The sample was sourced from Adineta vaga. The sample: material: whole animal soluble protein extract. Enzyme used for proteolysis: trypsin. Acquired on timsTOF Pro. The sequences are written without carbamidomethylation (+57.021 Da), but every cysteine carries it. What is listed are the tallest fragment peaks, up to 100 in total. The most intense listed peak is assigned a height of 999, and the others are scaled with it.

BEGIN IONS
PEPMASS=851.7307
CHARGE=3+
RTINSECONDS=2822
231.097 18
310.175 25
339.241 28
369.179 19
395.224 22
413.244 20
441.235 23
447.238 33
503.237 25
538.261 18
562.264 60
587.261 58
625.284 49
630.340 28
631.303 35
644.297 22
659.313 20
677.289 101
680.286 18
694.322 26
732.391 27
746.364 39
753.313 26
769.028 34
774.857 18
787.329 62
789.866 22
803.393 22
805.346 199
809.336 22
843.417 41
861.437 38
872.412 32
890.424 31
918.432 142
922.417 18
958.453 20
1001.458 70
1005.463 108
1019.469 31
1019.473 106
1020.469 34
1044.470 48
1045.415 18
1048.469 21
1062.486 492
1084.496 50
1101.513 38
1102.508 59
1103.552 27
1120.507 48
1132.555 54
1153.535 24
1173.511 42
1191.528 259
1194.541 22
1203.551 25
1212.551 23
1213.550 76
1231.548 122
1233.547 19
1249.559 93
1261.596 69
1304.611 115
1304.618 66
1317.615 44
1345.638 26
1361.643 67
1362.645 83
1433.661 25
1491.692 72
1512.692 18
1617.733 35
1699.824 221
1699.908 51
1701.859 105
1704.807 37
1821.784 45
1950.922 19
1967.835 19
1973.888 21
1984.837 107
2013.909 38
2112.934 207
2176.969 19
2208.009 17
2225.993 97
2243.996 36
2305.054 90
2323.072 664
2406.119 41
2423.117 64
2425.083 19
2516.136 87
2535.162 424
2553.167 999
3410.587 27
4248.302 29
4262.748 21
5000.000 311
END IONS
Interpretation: ETPIKYEDGSVLESSLQDDHYK, 90%
Modifications: none
Formula: C111H169N27O42
Precursor mass error: -8.4 ppm
Share of listed intensity explained: 31%
Backbone bonds with an ion: 12 of 21
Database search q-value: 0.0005
Assigned peaks: 2323.072 y20 | 2112.934 y18 | 805.346 y6 | 918.432 y7 | 1005.463 y8 | 677.289 y5 | 2225.993 b20-H2O | 2305.054 y20-H2O | 787.329 y6-H2O | 562.264 y4 | 1102.508 b10-H2O | 1120.507 b10 | 1821.784 y16 | 1317.615 y11-NH3 | 843.417 b7-H2O | 2406.119 y21-H2O | 861.437 b7 | 2243.996 b20 | 1617.733 b15-H2O | 447.238 y3 | 339.241 internal PIK | 732.391 b6 | 310.175 y2 | 1203.551 y10-H2O | 503.237 y8^2+ | 1153.535 y20-NH3^2+ | 441.235 b4 | 1048.469 y18-NH3^2+ | 958.453 b8-H2O | 659.313 y11-NH3^2+ | 1967.835 y17-NH3 | 231.097 b2 | 2208.009 y19-H2O